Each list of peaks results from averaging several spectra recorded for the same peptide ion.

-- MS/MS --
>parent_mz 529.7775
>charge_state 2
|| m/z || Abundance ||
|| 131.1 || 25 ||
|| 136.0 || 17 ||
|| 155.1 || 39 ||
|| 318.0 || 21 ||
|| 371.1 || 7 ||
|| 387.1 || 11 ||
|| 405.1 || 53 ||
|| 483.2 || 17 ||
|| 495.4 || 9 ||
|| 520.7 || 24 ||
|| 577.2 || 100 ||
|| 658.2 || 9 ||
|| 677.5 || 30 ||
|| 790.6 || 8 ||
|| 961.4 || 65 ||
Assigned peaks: 318.0 y3 | 405.1 y4 | 577.2 y6 | 961.4 y10 | 155.1 b2 | 371.1 b8^2 | 387.1 y4-18 | 658.2 y7-18 | 520.7 precursor-18^2
Sequence: PGDIVTASNGK
ID confidence: high
Chemical formula: C44H75N13O17 | Backbone bonds with an ion: 5 of 10 | Order not fixed by the main ion series: D3-V5, T6-A7, N9-K11

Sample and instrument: The sample was obtained from Zea mays. Precursors were fragmented using HCD. Fragment m/z values are accurate only to about 0.5.